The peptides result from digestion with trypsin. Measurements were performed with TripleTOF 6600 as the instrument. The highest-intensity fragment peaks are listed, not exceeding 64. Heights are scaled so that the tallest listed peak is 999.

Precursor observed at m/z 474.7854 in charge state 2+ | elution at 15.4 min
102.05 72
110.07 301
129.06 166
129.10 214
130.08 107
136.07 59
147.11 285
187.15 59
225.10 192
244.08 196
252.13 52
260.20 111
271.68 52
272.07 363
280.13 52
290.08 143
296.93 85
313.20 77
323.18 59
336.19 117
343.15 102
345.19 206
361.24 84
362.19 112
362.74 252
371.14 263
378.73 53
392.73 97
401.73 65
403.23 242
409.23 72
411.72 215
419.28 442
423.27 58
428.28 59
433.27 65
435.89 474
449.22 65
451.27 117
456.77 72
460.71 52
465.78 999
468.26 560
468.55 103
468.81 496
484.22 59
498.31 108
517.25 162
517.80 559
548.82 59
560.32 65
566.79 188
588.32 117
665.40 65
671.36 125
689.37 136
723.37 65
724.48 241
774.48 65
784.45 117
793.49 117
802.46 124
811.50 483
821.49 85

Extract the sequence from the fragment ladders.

The precursor ion (m/z 474.7854, charge 2+) has a neutral mass of 947.556 Da.

y series read C-terminus first; origin at water plus a proton (19.018):
y1 147.11: +128.09 = K
y2 260.20: +113.09 = L/I
y3 361.24: +101.04 = T
y4 498.31: +137.07 = H
y6 724.48: +226.17 = a mass that would fit L/I + L/I
y7 811.50: +87.02 = S
How far from the last y ion to MH+? 137.06 = H

From the N-terminus, the b series, with one proton (1.007) as its origin:
b2 225.10: +224.09 = possibly H + S (order not shown)
b4 451.27: +226.17 = a mass that would fit L/I + L/I
b5 588.32: +137.05 = H
b6 689.37: +101.05 = T
b7 802.46: +113.09 = L/I
Between the last b ion and the whole peptide (MH+ - H2O): 128.09 = K

These steps get as far as HS[gap 226.17]HTLK, leaving the gaps open. L is written for L/I.

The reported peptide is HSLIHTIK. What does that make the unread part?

226.17 = LI (calculated 226.168)
Calculated mass 947.555 Da; observed 947.556 Da.

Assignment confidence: firm
Marked peaks: 110.07 is imm H; 129.10 is y_1-H2O; 147.11 is y_1; 225.10 is b_2; 260.20 is y_2; 336.19 is b_6-H2O^2+; 345.19 is b_6^2+; 361.24 is y_3; 362.74 is y_6^2+; 392.73 is b_7-H2O^2+; 401.73 is b_7^2+; 423.27 is a_4; 451.27 is b_4; 465.78 is p-H2O^2+; 498.31 is y_4; 588.32 is b_5; 671.36 is b_6-H2O; 689.37 is b_6; 724.48 is y_6; 784.45 is b_7-H2O; 793.49 is y_7-H2O; 802.46 is b_7; 811.50 is y_7